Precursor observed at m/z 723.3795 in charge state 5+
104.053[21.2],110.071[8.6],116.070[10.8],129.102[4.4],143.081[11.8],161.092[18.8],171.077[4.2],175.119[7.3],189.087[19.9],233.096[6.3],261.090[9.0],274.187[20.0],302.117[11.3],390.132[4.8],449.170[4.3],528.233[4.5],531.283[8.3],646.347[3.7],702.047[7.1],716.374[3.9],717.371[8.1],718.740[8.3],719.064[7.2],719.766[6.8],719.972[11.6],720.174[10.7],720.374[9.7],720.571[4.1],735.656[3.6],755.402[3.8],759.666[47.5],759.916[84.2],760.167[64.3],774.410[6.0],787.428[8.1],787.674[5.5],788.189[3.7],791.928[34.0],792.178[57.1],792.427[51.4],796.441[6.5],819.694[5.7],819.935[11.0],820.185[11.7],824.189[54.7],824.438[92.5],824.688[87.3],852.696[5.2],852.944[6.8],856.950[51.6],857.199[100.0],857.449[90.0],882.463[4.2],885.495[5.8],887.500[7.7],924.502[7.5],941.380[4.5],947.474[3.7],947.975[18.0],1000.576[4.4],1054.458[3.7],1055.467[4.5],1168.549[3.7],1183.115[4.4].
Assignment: STMEEPTEGLRVELRPVDSGLAALHQEVQKHR
Probability correct: 90%
Other possibilities: none
PTMs: none
Elemental formula: C153H254N48O51S
Calculated monoisotopic mass: 3611.8478 Da
Mass error: +3.7 ppm
Matched intensity: 14%
Cleavages seen: 8 of 31
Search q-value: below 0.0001
From protein: Uncharacterized protein (Amuc_1704, B2UMG6)
Species: Akkermansia muciniphila
Neutral mass: 3611.861 Da
Fragment ions: y1 175.12 | y6 796.44 | y7 924.50 | y8^2+ 531.28 | y14^2+ 787.43 | y19^3+ 718.74 | b2 189.09 | b4 449.17 | b2-H2O 171.08 | b3-H2O 302.12 | a2 161.09 | parent-NH3^5+ 719.97 | imm M 104.05 | imm H 110.07 | parent-NH3^5+ 13C 720.17 | parent-NH3^5+ 13C2 720.37 | parent-NH3^5+ 13C3 720.57

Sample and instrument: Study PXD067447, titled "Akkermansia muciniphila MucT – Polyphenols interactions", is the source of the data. The sample originates from Akkermansia muciniphila ATCC BAA-835. The sample: strain: MucT (ATCC BAA-835); material: cells; medium: basal medium; treatment: vehicle control; time: 21 h. Proteolysis was carried out with trypsin. The instrument in this experiment was Orbitrap Exploris 480; ions were fragmented by HCD.